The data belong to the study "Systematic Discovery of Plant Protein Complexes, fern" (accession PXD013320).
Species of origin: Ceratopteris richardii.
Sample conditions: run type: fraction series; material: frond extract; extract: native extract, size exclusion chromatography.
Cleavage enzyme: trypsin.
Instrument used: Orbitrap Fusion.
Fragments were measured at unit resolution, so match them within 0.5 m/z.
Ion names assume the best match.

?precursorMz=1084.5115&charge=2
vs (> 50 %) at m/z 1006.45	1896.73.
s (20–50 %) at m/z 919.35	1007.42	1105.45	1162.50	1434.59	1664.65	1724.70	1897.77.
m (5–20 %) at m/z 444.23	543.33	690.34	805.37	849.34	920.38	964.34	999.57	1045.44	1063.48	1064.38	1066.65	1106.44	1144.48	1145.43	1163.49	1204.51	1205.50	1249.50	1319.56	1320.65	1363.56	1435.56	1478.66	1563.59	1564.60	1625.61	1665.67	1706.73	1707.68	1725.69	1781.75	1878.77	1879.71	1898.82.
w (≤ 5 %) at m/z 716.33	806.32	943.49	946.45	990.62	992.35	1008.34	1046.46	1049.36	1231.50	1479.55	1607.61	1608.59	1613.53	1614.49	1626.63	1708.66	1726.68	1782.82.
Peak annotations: y4 (444.23), y5 (543.33), y6 (690.34), b7-H2O (716.33), y7 (805.37), y7 13C (806.32), b8 (849.34), y8 (919.35), y8 13C (920.38), b9-H2O (946.45), b9 (964.34), y18²⁺ (999.57), y9 (1006.45), y9 13C (1007.42), b10-H2O (1045.44), b10-H2O 13C (1046.46), b10 (1063.48), b10 13C (1064.38), y10 (1105.45), y10 13C (1106.44), b11-H2O (1144.48), b11-H2O 13C (1145.43), b11 (1162.50), b11 13C (1163.49), y11 (1204.51), y11 13C (1205.50), b12-H2O (1231.50), b12 (1249.50), y12 (1319.56), y12 13C (1320.65), b13 (1363.56), y13 (1434.59), y13 13C (1435.56), b14 (1478.66), b14 13C (1479.55), y14 (1563.59), y14 13C (1564.60), b15-H2O (1607.61), b15-NH3 (1608.59), b15 (1625.61), b15 13C (1626.63), y15 (1664.65), y15 13C (1665.67), b16-H2O (1706.73), b16-NH3 (1707.68), b16-NH3 13C (1708.66), b16 (1724.70), b16 13C (1725.69), b17 (1781.75), b17 13C (1782.82), b18-H2O (1878.77), b18-NH3 (1879.71), b18 (1896.73), b18 13C (1897.77)
Peptide call: GILGYTEDDVVSNDFVGDPR
Probability correct: 0.99
Alternative assignments: none
Chemical formula: C94H142N24O35 | Calculated mass: 2167.0069 Da | Precursor error: +0.7 ppm | Intensity explained: 94% | Bond coverage: 15 of 19 | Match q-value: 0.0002 | Protein: Glyceraldehyde-3-phosphate dehydrogenase (KP509_08G060200, A0A8T2U630)